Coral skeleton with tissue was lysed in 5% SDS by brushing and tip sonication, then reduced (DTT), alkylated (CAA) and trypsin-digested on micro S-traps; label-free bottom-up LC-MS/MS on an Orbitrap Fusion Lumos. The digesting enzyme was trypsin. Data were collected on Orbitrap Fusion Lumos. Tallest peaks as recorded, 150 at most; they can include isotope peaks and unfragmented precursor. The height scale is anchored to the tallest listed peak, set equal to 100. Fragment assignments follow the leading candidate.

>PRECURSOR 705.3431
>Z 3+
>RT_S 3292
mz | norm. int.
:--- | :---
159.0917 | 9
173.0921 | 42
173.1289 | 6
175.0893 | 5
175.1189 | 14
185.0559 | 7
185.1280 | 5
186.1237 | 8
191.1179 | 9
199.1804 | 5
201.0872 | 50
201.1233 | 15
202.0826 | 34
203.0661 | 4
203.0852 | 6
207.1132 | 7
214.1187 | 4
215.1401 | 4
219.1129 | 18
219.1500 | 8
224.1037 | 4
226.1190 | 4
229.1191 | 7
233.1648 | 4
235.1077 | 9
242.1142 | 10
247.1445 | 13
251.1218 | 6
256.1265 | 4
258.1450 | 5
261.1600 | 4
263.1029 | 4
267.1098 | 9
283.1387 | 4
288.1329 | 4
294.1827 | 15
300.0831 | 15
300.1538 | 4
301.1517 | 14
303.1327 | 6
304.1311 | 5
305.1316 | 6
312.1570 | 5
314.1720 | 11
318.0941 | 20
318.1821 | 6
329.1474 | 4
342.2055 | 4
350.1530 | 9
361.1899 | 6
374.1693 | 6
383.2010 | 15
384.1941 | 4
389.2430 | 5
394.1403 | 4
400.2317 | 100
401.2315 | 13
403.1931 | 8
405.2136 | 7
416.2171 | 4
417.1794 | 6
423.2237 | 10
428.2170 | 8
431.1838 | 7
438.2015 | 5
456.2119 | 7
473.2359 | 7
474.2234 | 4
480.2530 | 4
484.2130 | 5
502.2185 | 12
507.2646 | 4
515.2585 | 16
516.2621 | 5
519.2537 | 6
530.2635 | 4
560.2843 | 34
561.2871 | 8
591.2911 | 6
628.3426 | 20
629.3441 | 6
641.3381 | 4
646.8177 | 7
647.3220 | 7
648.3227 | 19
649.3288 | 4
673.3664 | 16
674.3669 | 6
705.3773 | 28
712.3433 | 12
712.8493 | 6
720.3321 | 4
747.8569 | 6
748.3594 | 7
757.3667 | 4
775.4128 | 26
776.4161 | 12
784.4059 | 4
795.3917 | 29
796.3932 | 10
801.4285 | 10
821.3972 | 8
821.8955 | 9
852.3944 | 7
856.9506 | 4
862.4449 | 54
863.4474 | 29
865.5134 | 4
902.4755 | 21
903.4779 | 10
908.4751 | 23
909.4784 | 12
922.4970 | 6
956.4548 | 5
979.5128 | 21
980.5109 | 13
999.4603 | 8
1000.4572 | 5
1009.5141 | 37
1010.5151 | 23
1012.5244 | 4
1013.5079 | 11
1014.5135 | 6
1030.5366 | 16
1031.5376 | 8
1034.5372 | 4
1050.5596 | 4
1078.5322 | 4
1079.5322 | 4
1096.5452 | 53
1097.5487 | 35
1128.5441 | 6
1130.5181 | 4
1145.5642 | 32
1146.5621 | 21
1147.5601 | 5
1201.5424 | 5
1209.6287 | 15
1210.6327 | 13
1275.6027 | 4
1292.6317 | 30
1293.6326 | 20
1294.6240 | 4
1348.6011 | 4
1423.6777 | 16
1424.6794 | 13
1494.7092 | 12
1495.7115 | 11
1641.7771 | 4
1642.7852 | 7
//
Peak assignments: 294.18 (y2 +FK), 423.22 (y3 +E), 560.28 (y4 +H), 673.37 (y5 +I), 801.43 (y6 +Q), 902.48 (y7 +T), 1030.54 (y8 +Q), 1145.56 (y9 +D), 1292.63 (y10 +F), 646.82 (y10^2), 1423.68 (y11 +M), 712.34 (y11^2), 1494.71 (y12 +A), 747.86 (y12^2), 1641.78 (y13 +F), 821.40 (y13^2), 173.09 (b2 +AT), 374.17 (b4 +SN), 473.24 (b5 +V), 405.21 (y3-H2O), 784.41 (y6-NH3), 1012.52 (y8-H2O), 1013.51 (y8-NH3), 507.26 (y8-NH3^2), 1128.54 (y9-NH3), 1275.60 (y10-NH3), 242.11 (b3-H2O), 456.21 (b5-NH3), 283.14 (internal SNV-H2O), 301.15 (internal SNV), 303.13 (internal TSN), 318.18 (internal VFA), 350.15 (internal FAM), 361.19 (internal NVF), 561.29 (y4 M+1), 647.32 (y10^2 M+1), 674.37 (y5 M+1), 712.85 (y11^2 M+1), 748.36 (y12^2 M+1), 821.90 (y13^2 M+1), 903.48 (y7 M+1), 1014.51 (y8-NH3 M+1), 1031.54 (y8 M+1), 1146.56 (y9 M+1), 1147.56 (y9 M+2), 1293.63 (y10 M+1), 1424.68 (y11 M+1), 1495.71 (y12 M+1), 1642.79 (y13 M+1)
Best candidate: ATSNVFAMFDQTQIHEFK, 99%
Modified residues: none
Calculated monoisotopic mass: 2112.9939 Da
Matched intensity: 32%
Bonds covered: 14 of 17
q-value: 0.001
Precursor neutral mass: 2113.007 Da